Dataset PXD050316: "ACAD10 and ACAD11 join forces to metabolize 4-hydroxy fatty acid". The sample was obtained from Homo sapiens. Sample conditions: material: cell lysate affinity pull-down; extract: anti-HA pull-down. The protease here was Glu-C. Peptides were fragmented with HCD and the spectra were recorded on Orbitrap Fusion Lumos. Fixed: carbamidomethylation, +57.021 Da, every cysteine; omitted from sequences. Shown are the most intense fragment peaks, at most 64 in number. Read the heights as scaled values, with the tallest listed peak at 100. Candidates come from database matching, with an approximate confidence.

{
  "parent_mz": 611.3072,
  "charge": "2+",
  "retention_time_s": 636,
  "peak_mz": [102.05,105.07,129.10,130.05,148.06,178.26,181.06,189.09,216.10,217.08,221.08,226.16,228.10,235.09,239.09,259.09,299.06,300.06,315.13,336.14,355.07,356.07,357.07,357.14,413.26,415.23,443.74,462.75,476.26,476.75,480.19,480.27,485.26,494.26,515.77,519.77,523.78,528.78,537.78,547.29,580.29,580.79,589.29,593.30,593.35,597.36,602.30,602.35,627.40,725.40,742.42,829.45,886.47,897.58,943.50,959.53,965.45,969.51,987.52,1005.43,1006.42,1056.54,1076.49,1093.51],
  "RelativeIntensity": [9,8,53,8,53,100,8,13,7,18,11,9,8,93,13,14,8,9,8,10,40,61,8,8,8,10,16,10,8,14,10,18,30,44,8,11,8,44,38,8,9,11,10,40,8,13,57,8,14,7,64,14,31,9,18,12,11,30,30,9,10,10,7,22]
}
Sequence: KQRTLDSGTSE - near certain, 99%
Mods: none | Calculated mass: 1220.5997 Da | Precursor mass error: +0.1 ppm | Matched intensity: 54% | Source protein: ESF1 homolog (ESF1, Q9H501) | Protein positions: 184-194 | Protein's organism: Homo sapiens | Measured neutral mass: 1220.600 Da | Order taken from the database: T4-L5
Ions assigned:
148.06 → y1
235.09 → y2
336.14 → y3
480.19 → y5
965.45 → y9
1093.51 → y10
413.26 → b3
627.40 → b5
742.42 → b6
829.45 → b7
415.23 → b7^2+
886.47 → b8
443.74 → b8^2+
987.52 → b9
494.26 → b9^2+
537.78 → b10^2+
130.05 → y1-H2O
217.08 → y2-H2O
1076.49 → y10-NH3
725.40 → b6-NH3
969.51 → b9-H2O
485.26 → b9-H2O^2+
1056.54 → b10-H2O
528.78 → b10-H2O^2+
959.53 → a9
602.30 → precursor-H2O^2+
189.09 → internal-TS
102.05 → imm E